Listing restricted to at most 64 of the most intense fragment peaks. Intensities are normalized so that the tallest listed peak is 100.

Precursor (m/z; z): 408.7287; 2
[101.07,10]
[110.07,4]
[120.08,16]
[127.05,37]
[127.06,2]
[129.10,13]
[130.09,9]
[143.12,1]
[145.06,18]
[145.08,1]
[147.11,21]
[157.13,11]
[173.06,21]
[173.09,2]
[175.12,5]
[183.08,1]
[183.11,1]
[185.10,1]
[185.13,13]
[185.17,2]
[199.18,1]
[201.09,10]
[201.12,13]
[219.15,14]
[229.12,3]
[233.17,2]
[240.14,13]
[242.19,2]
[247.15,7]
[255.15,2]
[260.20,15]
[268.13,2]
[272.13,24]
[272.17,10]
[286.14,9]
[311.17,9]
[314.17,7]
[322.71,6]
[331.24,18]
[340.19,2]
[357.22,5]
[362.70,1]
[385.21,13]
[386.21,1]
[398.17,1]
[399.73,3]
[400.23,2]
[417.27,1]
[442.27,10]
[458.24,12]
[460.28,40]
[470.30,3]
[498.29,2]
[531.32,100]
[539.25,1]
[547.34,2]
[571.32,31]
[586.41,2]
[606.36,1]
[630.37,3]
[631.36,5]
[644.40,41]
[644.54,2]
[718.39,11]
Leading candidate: GDLAEALK [0.99]
PTMs: none
Formula: C35H61N9O13
Calculated mass: 815.4389 Da
Mass error: +4.8 ppm
Cleavages seen: 6 of 7
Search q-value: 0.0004
Fragment assignments:
| m/z | ion |
|---|---|
| 129.10 | y1-H2O |
| 130.09 | y1-NH3 |
| 145.06 | a2 |
| 147.11 | y1 |
| 157.13 | LA-CO internal |
| 173.06 | b2 |
| 173.09 | AE-CO internal |
| 183.08 | AE-H2O internal |
| 185.13 | LA internal |
| 201.09 | AE internal |
| 201.12 | DL-CO internal |
| 229.12 | DL internal |
| 242.19 | y2-H2O |
| 260.20 | y2 |
| 268.13 | b3-H2O |
| 272.13 | AEA internal |
| 286.14 | b3 |
| 314.17 | LAE internal |
| 322.71 | y6 2+ |
| 331.24 | y3 |
| 385.21 | LAEA internal |
| 442.27 | y4-H2O |
| 460.28 | y4 |
| 531.32 | y5 |
| 539.25 | b6-H2O |
| 644.40 | y6 |

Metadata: The sample material stems from Acididesulfobacillus acetoxydans. Recorded for this sample: strain: DSM 29876; material: cells; medium: anoxic basal medium with glycerol and yeast extract; time: mid-exponential phase; treatment: nitrate as electron acceptor (20 mM nitrate). The proteins had been digested by trypsin. Run on Orbitrap Exploris 480, fragmented with HCD.